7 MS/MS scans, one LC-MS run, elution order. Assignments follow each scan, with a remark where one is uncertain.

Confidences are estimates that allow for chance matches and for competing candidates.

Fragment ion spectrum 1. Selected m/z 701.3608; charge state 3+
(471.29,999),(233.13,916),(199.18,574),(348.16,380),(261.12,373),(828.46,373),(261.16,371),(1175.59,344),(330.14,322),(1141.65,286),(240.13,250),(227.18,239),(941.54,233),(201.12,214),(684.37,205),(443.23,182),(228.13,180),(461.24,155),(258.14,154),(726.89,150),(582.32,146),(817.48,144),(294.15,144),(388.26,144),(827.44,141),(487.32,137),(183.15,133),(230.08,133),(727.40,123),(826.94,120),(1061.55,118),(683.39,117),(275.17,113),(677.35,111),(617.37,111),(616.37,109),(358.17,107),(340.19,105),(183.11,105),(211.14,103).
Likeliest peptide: GTVQSIVTIQRPFSM[Oxidation]FM[Oxidation]K
Estimated confidence: weak
Measured neutral mass: 2101.061 Da
Interpreted peaks:
240.13 b(3)-H2O
258.14 b(3)
294.15 y(2)

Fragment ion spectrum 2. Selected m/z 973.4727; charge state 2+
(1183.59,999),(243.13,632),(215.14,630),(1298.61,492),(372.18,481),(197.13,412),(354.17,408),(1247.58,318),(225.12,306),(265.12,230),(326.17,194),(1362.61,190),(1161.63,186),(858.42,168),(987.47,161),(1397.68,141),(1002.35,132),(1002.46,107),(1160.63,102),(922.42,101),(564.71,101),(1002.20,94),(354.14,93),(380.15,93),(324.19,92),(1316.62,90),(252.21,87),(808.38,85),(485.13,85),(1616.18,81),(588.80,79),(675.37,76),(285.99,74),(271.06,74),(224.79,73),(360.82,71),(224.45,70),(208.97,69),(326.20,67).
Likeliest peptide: EIELVDPVENMGAQM[Oxidation]VR
Estimated confidence: weak
Other candidates: EIELVDPVENM[Oxidation]GAQMVR [weak]
The fragments leave the site open.
Source protein: Chaperonin GroEL (groEL, Q8KF02)
Species: Chlorobaculum tepidum
Measured neutral mass: 1944.931 Da
Interpreted peaks, assuming the first:
197.13 int(PV)
215.14 a(2)
225.12 b(2)-H2O
243.13 b(2)
326.17 int(PVE)
354.17 b(3)-H2O
372.18 b(3)
808.38 y(7)
858.42 y(8)-CH4SO
922.42 y(8)
987.47 y(9)-CH4SO
1183.59 y(11)-CH4SO
1247.58 y(11)
1298.61 y(12)-CH4SO
1362.61 y(12)
1397.68 y(13)-CH4SO

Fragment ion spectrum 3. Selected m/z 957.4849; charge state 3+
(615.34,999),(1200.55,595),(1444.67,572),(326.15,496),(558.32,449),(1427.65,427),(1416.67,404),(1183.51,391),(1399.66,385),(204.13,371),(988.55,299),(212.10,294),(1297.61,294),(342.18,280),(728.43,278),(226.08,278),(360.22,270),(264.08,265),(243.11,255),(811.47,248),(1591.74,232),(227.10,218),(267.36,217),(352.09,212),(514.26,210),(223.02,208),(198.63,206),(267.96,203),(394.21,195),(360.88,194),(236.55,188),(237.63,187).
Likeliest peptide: QNVSEELRDEIMPNNIIM[Oxidation]IGPTGVGK
Estimated confidence: strong
Modified residues: oxidation on M18
Precursor mass error: +0.5 ppm
Cleavages seen: 10 of 25
Source protein: ATP-dependent protease ATPase subunit HslU (hslU, Q8KD63)
Species: Chlorobaculum tepidum
Measured neutral mass: 2869.433 Da
Interpreted peaks:
204.13 y(2)
212.10 int(PN)
226.08 b(2)-NH3
243.11 b(2)
326.15 int(PNN)
342.18 b(3)
360.22 y(4)
558.32 y(6)
615.34 y(7)
728.43 y(8)
811.47 y(9)-CH4SO
988.55 y(10)
1183.51 b(10)-NH3
1200.55 b(10)
1416.67 a(12)
1427.65 b(12)-NH3
1444.67 b(12)

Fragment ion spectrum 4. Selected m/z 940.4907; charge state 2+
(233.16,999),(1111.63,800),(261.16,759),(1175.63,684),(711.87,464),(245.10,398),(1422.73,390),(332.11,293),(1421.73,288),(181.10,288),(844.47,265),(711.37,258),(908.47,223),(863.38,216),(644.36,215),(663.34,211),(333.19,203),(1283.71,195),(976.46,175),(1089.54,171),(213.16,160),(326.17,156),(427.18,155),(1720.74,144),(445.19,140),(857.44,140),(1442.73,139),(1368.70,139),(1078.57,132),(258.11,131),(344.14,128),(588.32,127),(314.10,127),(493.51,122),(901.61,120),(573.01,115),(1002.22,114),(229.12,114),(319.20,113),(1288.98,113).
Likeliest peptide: LFIDDTPGISIM[Oxidation]ELTAK
Estimated confidence: strong
Modified residues: oxidation on M12
Precursor mass error: +1.1 ppm
Cleavages seen: 5 of 16
Source protein: Replicative DNA helicase (dnaB, Q8KFW5)
Species: Chlorobaculum tepidum
Measured neutral mass: 1878.967 Da
Interpreted peaks:
233.16 a(2)
261.16 b(2)
314.10 int(DDT-H2O)
319.20 y(3)
332.11 int(DDT)
344.14 int(IDD)
445.19 int(IDDT)
588.32 y(11)^2+
644.36 y(6)-CH4SO
844.47 y(8)-CH4SO
908.47 y(8)
1078.57 y(10)
1111.63 y(11)-CH4SO
1175.63 y(11)
1442.73 y(14)-CH4SO

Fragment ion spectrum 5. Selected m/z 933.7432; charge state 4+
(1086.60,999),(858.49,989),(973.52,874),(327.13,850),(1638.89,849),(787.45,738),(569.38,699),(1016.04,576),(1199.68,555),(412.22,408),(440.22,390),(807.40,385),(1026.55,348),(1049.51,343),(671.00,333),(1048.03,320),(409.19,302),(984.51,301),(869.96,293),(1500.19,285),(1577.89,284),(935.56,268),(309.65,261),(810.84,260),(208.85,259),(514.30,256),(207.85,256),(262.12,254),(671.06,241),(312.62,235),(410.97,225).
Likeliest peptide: TRPELAM[Oxidation]VDSDKGITNLHVPNDIIIDASMPVVVR
Estimated confidence: weak
Measured neutral mass: 3730.944 Da
Interpreted peaks:
327.13 int(PND)
440.22 int(PNDI)
569.38 y(5)
787.45 y(7)
807.40 b(22)^3+
858.49 y(8)
973.52 y(9)
1086.60 y(10)
1199.68 y(11)
1638.89 y(15)

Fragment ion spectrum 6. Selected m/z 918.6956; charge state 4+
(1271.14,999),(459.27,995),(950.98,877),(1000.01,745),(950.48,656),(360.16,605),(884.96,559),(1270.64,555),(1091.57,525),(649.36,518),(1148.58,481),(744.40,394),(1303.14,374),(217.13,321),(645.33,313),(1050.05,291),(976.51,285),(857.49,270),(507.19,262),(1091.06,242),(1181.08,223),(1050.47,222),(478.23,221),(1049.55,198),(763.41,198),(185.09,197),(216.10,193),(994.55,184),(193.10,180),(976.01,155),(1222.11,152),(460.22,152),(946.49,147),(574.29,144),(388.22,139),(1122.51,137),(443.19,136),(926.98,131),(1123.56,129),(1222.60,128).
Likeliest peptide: GYKEEGTTTTPFDM[Oxidation]VVMNELDRFHLVADVANR
Estimated confidence: strong
Modified residues: oxidation on M14
Precursor mass error: +3.7 ppm
Cleavages seen: 13 of 31
Source protein: Probable phosphoketolase (CT1524, Q8KCA0)
Species: Chlorobaculum tepidum
Measured neutral mass: 3670.753 Da
Interpreted peaks:
193.10 a(2)
360.16 int(PFD)
459.27 y(4)
460.22 b(4)-H2O
478.23 b(4)
507.19 int(PFDM[Oxidation])
574.29 y(5)
645.33 y(6)
649.36 y(11)^2+
744.40 y(7)
763.41 y(13)^2+
857.49 y(8)
884.96 y(15)^2+
950.48 y(16)^2+
950.98 y(16)^2+ M+1
994.55 y(9)
1000.01 y(17)^2+
1049.55 y(18)^2+
1050.05 y(18)^2+ M+1
1050.47 b(10)-H2O

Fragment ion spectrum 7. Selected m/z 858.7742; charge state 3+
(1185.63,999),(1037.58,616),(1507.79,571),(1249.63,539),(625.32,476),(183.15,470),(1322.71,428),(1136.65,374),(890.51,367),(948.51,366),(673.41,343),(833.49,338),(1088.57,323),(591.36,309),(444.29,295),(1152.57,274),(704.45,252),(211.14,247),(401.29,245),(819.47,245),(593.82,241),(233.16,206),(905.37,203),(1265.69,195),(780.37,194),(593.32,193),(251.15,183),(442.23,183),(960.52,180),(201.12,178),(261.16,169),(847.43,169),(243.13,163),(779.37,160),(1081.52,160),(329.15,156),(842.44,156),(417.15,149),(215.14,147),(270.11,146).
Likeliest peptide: GLDGVQAEELSILPGM[Oxidation]DEIFGLVR
Estimated confidence: strong
Modified residues: oxidation on M16
Precursor mass error: -1.5 ppm
Cleavages seen: 8 of 23
Source protein: arsenite-transporting ATPase (CT2070, Q8KAT5)
Species: Chlorobaculum tepidum
Measured neutral mass: 2573.301 Da
Interpreted peaks:
329.15 int(QAE)
417.15 int(PGM[Oxidation]D)
442.23 b(5)
444.29 y(4)
591.36 y(5)
593.32 y(11)-CH4SO^2+
593.82 y(11)-CH4SO^2+ M+1
625.32 y(11)^2+
704.45 y(6)
833.49 y(7)
948.51 y(8)
1081.52 b(11)-H2O
1088.57 y(10)-CH4SO
1152.57 y(10)
1185.63 y(11)-CH4SO
1249.63 y(11)

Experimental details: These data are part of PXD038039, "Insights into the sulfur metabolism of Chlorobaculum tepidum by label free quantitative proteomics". This one is from Chlorobaculum tepidum TLS. Sample conditions: material: whole cell lysate; time: 40 hours post incubation. enzyme=trypsin. Fragmented by HCD.